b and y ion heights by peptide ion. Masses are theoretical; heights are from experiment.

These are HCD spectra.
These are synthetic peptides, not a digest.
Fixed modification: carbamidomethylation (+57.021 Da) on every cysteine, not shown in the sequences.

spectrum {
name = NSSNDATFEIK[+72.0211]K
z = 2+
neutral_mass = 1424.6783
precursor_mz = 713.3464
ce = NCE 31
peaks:
147.11 52 (y1) | 202.08 10 (b2) | 347.23 100 (y2) | 454.76 4 (y7²⁺) | 460.31 32 (y3)
569.29 1 (y9²⁺) | 589.36 68 (y4) | 736.42 36 (y5) | 837.47 45 (y6) | 908.51 24 (y7)
1023.54 17 (y8) | 1079.46 2 (b10) | 1137.58 12 (y9)
}

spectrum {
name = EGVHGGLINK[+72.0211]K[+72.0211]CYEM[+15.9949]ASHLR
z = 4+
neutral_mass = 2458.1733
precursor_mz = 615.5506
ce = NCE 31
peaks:
175.12 54 (y1) | 187.07 2 (b2) | 212.10 2 (b4²⁺) | 244.13 4 (y6³⁺) | 256.65 4 (y4²⁺)
269.12 1 (b6²⁺) | 288.20 20 (y2) | 292.17 1 (y5²⁺) | 365.69 18 (y6²⁺) | 423.20 13 (b4)
425.26 31 (y3) | 426.57 3 (b11³⁺) | 430.21 20 (y7²⁺) | 511.74 23 (y8²⁺) | 512.29 57 (y4)
528.25 9 (y11³⁺) | 537.24 21 (b6) | 539.29 26 (b10²⁺) | 583.33 44 (y5) | 639.35 12 (b11²⁺)
650.33 100 (b7) | 730.37 36 (y6) | 763.41 62 (b8) | 777.38 1 (y19³⁺) | 848.89 5 (y12²⁺)
859.41 49 (y7) | 877.45 26 (b9) | 974.45 1 (b16²⁺) | 1022.47 19 (y8) | 1077.57 57 (b10)
}

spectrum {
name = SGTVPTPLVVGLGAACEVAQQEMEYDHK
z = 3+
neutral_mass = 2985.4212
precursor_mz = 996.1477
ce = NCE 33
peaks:
145.06 7 (b2) | 147.11 6 (y1) | 200.10 27 (y3²⁺) | 246.11 100 (b3) | 284.17 36 (y2)
345.18 14 (b4) | 399.20 11 (y3) | 442.23 2 (b5) | 543.28 3 (b6) | 562.26 18 (y4)
604.26 1 (y9²⁺) | 639.77 2 (y10²⁺) | 691.30 14 (y5) | 753.41 1 (b8) | 822.35 19 (y6)
833.85 3 (y13²⁺) | 869.36 3 (y14²⁺) | 933.39 13 (y16²⁺) | 951.39 18 (y7) | 989.94 2 (y17²⁺)
1018.45 12 (y18²⁺) | 1067.98 13 (y19²⁺) | 1079.45 18 (y8) | 1117.51 7 (y20²⁺) | 1174.06 2 (y21²⁺)
1207.50 16 (y9) | 1222.58 19 (y22²⁺) | 1273.11 1 (y23²⁺) | 1278.54 48 (y10) | 1321.63 15 (y24²⁺)
1377.61 14 (y11) | 1506.65 9 (y12) | 1666.68 13 (y13) | 1737.72 14 (y14) | 1808.76 5 (y15)
1865.78 17 (y16) | 1978.86 4 (y17)
}

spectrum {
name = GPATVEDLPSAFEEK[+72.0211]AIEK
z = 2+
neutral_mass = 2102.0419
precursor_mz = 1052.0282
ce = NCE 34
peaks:
147.11 24 (y1) | 155.08 42 (b2) | 226.12 46 (b3) | 276.16 18 (y2) | 327.17 31 (b4)
460.28 20 (y4) | 555.28 18 (b6) | 660.39 18 (y5) | 670.30 17 (b7) | 789.44 17 (y6)
1065.55 23 (y8) | 1320.67 100 (y11) | 1548.78 13 (y13)
}

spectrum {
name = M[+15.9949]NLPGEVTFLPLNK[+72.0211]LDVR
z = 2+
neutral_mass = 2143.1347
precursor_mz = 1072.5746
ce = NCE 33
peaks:
175.12 9 (y1) | 262.09 72 (b2) | 274.19 45 (y2) | 375.17 64 (b3) | 389.21 5 (y3)
472.22 1 (b4) | 502.30 3 (y4) | 529.24 1 (b5) | 658.29 2 (b6) | 702.41 4 (y5)
757.35 4 (b7) | 816.46 5 (y6) | 858.40 2 (b8) | 885.49 2 (y15²⁺) | 929.54 3 (y7)
942.04 1 (y16²⁺) | 1005.47 2 (b9) | 1026.59 100 (y8) | 1118.56 2 (b10) | 1139.68 26 (y9)
1286.75 22 (y10) | 1387.79 39 (y11) | 1486.86 18 (y12) | 1615.91 3 (y13) | 1672.93 7 (y14)
1769.98 55 (y15)
}

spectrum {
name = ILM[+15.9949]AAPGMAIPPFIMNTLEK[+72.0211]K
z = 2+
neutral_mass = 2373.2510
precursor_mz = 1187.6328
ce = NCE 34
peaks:
147.11 4 (y1) | 227.18 8 (b2) | 347.23 9 (y2) | 374.21 20 (b3) | 445.25 17 (b4)
476.27 2 (y3) | 516.29 16 (b5) | 589.36 3 (y4) | 690.40 4 (y5) | 695.38 4 (y11²⁺)
801.40 14 (b8) | 804.45 7 (y6) | 872.44 6 (b9) | 935.49 12 (y7) | 1048.57 5 (y8)
1195.64 3 (y9) | 1292.69 9 (y10) | 1389.74 100 (y11) | 1502.83 5 (y12) | 1573.87 3 (y13)
1858.98 10 (y16)
}

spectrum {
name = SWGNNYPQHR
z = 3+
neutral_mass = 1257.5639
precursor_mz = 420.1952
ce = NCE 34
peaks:
175.12 61 (y1) | 269.15 9 (y4²⁺) | 274.12 10 (b2) | 312.18 13 (y2) | 350.68 2 (y5²⁺)
440.24 11 (y3) | 445.18 2 (b4) | 537.29 100 (y4) | 700.35 13 (y5) | 814.40 11 (y6)
}